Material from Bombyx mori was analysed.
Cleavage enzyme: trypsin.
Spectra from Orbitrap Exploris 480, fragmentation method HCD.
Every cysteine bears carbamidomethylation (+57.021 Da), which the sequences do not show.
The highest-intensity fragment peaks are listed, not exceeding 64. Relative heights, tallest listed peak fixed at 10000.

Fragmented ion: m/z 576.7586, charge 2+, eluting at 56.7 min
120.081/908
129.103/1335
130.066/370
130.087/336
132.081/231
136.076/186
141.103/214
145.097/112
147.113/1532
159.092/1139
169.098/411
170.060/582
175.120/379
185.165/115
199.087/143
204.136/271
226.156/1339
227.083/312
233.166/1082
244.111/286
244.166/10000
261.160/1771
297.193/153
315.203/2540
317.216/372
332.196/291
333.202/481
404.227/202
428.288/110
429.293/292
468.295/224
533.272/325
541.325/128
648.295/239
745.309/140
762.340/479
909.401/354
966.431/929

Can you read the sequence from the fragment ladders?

Neutral precursor mass: 1151.503 Da, from m/z 576.7586 at charge 2+.

y ions, from the C-terminus, starting at water plus a proton (19.018):
y1 175.120: +156.102 = R
y3 404.227: +229.107 = a gap that may be Q + T (this step gives no order)
y4 533.272: +129.045 = E
y5 648.295: +115.023 = D
y6 762.340: +114.045 = N
y7 909.401: +147.061 = F
y8 966.431: +57.030 = G
End of the y ladder to MH+: 186.08 = W

So far the sequence reads WGFNDE{229.107}R, with masses in place of the unread parts.

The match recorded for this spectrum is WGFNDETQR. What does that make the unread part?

- TQ: calculated 229.106, observed 229.107
The peptide's calculated mass is 1151.500 Da.

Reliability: near certain, 99%
Ions assigned: 120.081 -> F immonium, 159.092 -> W immonium, 175.120 -> y(1), 244.111 -> b(2), 404.227 -> y(3), 533.272 -> y(4), 648.295 -> y(5), 745.309 -> y(6)-NH3, 762.340 -> y(6), 909.401 -> y(7), 966.431 -> y(8)